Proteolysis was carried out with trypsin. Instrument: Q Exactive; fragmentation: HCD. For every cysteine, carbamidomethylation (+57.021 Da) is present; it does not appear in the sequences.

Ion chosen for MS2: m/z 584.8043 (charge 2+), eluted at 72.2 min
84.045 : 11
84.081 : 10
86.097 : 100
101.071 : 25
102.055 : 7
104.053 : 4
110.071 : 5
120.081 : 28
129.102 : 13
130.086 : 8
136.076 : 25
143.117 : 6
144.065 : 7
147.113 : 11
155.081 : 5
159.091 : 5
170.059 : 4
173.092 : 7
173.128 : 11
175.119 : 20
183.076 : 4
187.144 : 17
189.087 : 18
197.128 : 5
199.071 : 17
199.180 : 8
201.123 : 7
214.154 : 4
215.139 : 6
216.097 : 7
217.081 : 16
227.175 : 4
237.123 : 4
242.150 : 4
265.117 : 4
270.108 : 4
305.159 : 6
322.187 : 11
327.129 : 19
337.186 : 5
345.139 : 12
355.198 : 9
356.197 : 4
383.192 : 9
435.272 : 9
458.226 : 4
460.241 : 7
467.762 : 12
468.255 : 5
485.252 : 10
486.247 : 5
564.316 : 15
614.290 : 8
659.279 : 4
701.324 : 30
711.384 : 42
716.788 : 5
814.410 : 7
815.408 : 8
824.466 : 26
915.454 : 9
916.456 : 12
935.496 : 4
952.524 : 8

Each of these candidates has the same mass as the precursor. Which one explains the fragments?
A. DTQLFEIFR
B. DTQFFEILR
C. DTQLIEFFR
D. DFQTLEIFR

A, peptide DTQLFEIFR.

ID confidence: almost certain, 99%
Matched peaks:
Imm-L/I 86.097
y5 711.384
Imm-F 120.081
y6 824.466
Imm-Q 101.071
y1 175.119
b3-H2O 327.129
a2 189.087
b2-H2O 199.071
b2 217.081
y4 564.316
b3 345.139
y7-H2O²⁺ 467.762
Imm-E-H2O 84.045
y2 322.187
y3 435.272
y7 952.524
Imm-E 102.055
y2-NH3 305.159
y7-NH3²⁺ 468.255
internal QL-CO 214.154
internal QL 242.150
y5²⁺ 356.197
y7-NH3 935.496
b4 458.226